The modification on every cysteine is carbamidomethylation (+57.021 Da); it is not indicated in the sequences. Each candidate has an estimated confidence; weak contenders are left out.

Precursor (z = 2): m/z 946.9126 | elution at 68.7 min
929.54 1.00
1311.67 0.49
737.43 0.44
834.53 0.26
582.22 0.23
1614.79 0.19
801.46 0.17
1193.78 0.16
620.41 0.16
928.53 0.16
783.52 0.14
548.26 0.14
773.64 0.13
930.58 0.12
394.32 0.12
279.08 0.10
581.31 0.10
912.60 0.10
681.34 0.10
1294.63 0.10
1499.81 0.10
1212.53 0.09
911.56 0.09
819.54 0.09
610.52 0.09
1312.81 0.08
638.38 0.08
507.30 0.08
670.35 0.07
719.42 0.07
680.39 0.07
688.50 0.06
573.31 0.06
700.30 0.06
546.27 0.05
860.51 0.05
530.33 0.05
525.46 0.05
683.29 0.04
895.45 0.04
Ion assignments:
279.08: y2
394.32: y3
582.22: y5
681.34: y6
895.45: y8
1193.78: y11
700.30: b6
1212.53: b11
1311.67: b12
1499.81: b14
1614.79: b15
683.29: b6-NH3
1294.63: b12-NH3
1312.81: b12 M+1
Leading candidate: ENLDNNPSNDVVSTDPY (90%)
Modified residues: none | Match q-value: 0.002 | From protein: Uncharacterized protein (HNR31_000667, A0A7V9Z4S7) | Residues: 394-410 | Organism: Thermaerobacillus caldiproteolyticus | Termini: one end was not made by the enzyme

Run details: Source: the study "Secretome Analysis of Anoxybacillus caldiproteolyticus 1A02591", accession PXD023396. The sample is from Thermaerobacillus caldiproteolyticus. The sample: strain: 1A02591; material: culture supernatant (secretome); medium: casein medium (0.3% casein, 0.2% yeast extract, artificial seawater, pH 7.5); time: 12 h growth at 55°C; extract: TCA/acetone precipitated proteins, trypsin digest; genome: JAEILW000000000. Proteolytic enzyme: trypsin. The mass spectrometer used was LTQ Orbitrap Elite, with CID as the fragmentation method. Expect fragment mass errors of up to 0.5 m/z.